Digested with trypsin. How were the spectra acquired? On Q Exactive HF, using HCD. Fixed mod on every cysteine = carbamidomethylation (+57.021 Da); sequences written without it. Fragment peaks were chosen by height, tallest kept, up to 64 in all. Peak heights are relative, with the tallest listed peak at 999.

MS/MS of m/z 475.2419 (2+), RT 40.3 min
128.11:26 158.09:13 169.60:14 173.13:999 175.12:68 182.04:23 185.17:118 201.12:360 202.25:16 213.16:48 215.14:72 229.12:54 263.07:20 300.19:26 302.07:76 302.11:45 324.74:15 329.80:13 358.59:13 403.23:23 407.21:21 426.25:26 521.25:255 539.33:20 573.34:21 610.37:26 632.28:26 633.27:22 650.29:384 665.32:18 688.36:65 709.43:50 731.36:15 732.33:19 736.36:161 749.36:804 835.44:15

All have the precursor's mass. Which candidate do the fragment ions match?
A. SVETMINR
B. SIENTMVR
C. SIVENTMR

C

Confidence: secure, 99%
Annotation: y1-17 = 158.09; a2 = 173.13; y1 = 175.12; internal-IV-28 = 185.17; b2 = 201.12; internal-IV = 213.16; internal-VE = 229.12; b3 = 300.19; y3 = 407.21; y4 = 521.25; y5-18 = 632.28; y5-17 = 633.27; y5 = 650.29; y6-17 = 732.33; y6 = 749.36